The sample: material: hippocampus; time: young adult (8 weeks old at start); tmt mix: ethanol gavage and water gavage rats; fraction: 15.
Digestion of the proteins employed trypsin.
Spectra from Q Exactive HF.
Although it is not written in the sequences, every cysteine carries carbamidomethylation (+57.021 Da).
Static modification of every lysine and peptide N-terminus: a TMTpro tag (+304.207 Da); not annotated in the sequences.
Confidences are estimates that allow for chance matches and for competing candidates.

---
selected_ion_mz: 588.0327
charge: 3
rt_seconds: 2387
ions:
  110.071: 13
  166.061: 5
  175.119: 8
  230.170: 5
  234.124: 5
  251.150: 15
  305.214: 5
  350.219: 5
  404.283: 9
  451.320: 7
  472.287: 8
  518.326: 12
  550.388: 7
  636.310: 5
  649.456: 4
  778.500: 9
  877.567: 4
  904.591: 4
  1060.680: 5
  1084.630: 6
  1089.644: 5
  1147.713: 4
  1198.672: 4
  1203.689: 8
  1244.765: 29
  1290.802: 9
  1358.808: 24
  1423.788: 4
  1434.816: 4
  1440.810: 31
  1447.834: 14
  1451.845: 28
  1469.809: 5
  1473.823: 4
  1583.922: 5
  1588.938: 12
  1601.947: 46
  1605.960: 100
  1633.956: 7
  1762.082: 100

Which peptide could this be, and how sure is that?
  VNPSGVKPTVR, 99%

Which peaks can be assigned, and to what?
1762.082 -> precursor | 1244.765 -> y9 | 1358.808 -> y10 | 518.326 -> b2 | 1290.802 -> b7 | 404.283 -> b1 | 175.119 -> y1 | 472.287 -> y4 | 1060.680 -> y7 | 305.214 -> tag ion | 1147.713 -> y8 | 904.591 -> y5